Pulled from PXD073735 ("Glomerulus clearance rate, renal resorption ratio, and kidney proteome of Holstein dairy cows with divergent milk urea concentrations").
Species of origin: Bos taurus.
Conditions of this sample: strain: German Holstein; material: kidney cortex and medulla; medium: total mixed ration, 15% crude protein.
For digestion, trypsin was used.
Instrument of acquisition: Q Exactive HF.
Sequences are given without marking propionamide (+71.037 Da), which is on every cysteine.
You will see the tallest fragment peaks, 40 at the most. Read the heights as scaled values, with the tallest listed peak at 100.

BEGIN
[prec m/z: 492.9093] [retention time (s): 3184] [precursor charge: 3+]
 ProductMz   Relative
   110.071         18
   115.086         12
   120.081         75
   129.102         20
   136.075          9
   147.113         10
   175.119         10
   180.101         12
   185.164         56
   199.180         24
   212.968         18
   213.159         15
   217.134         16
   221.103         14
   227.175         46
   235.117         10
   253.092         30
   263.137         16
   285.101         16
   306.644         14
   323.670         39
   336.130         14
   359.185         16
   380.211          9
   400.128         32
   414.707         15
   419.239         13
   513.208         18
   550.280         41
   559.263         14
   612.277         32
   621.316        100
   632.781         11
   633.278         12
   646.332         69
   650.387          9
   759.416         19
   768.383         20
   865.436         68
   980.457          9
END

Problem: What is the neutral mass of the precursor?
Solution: The calculation (m/z − 1.00728) × 3 returns 1475.706 Da.

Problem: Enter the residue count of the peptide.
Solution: A total of 12 residues.

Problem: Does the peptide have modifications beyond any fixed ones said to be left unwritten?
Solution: Yes. To be listed: oxidation on M3.

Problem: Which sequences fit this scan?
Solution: VIM[+15.9949]HDPFAMRPF
Certainty: confident, 99%
Alternatives: -

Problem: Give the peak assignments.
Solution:
- 621.32: y5
- 120.08: immonium F
- 865.44: y7
- 185.16: a2
- 550.28: y4
- 612.28: b5
- 400.13: int(M[+15.9949]HD)
- 253.09: int(HD)
- 768.38: y6
- 110.07: immonium H
- 513.21: int(IM[+15.9949]HD)
- 285.10: int(M[+15.9949]H)
- 263.14: y2
- 359.19: int(AMR)
- 213.16: b2
- 306.64: b5++
- 559.26: y9++
- 419.24: y3
- 633.28: y10++ isotope
- 632.78: y10++
- 980.46: y8

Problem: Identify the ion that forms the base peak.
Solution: Identity of m/z 621.316: y5 - the last 5 residues (AMRPF), charge 1+.

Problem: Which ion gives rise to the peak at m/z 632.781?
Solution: Ion: y10++. m/z: 632.781. Corresponds to the last 10 residues (MHDPFAMRPF), charge 2+.

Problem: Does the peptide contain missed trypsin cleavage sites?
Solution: There are none.

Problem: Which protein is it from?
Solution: Phosphoenolpyruvate carboxykinase [GTP], mitochondrial (PCK2, F1MDS3), residues 492 to 503 (shared; other genes: 1).